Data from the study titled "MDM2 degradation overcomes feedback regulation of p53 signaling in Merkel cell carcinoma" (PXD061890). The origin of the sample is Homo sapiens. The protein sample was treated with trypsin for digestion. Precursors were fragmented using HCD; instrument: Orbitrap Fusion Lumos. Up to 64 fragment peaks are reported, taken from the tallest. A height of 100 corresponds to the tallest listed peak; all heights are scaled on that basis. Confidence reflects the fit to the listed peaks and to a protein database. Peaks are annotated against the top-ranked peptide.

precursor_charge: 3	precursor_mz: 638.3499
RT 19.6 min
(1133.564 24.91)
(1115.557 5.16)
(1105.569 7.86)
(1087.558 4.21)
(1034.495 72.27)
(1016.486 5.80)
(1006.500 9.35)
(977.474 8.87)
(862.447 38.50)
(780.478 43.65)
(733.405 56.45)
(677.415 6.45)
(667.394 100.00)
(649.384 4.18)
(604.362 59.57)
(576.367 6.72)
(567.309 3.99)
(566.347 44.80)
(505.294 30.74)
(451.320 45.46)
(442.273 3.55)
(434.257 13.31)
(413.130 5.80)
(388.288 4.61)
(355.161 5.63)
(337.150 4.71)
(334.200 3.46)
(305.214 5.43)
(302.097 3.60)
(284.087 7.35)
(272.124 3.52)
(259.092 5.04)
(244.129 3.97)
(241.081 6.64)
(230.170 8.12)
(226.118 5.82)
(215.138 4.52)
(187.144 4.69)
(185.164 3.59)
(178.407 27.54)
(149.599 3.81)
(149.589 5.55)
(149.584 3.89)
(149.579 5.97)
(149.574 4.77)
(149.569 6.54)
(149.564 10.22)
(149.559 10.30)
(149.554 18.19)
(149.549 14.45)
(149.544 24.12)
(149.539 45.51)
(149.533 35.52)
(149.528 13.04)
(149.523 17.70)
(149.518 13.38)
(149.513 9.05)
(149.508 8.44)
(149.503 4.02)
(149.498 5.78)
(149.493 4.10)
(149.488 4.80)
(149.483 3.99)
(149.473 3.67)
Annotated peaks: 451.320 -> y1, 566.347 -> y2, 667.394 -> y3, 334.200 -> y3(2+), 780.478 -> y4, 434.257 -> b1, 505.294 -> b2, 604.362 -> b3, 733.405 -> b4, 862.447 -> b5, 977.474 -> b6, 1034.495 -> b7, 1133.564 -> b8, 649.384 -> y3-H2O, 1016.486 -> b7-H2O, 1115.557 -> b8-H2O, 576.367 -> a3, 1006.500 -> a7, 1105.569 -> a8, 187.144 -> int(IT-CO), 215.138 -> int(IT), 241.081 -> int(EE-H2O), 259.092 -> int(EE), 272.124 -> int(N(+0.98)GV), 284.087 -> int(EN(+0.98)G-H2O), 302.097 -> int(EN(+0.98)G), 305.214 -> cleaved tag
Best match: (+304.21)-EAVEEN(+0.98)GVITDK(+304.21) (high, 99%)
Modified residues: a TMTpro tag on the N-terminus, deamidation on N6 and a TMTpro tag on K12
Calculated monoisotopic mass: 1912.0286 Da
Mass error: -0.4 ppm
Share of listed intensity explained: 63%
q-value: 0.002
Observed mass: 1912.028 Da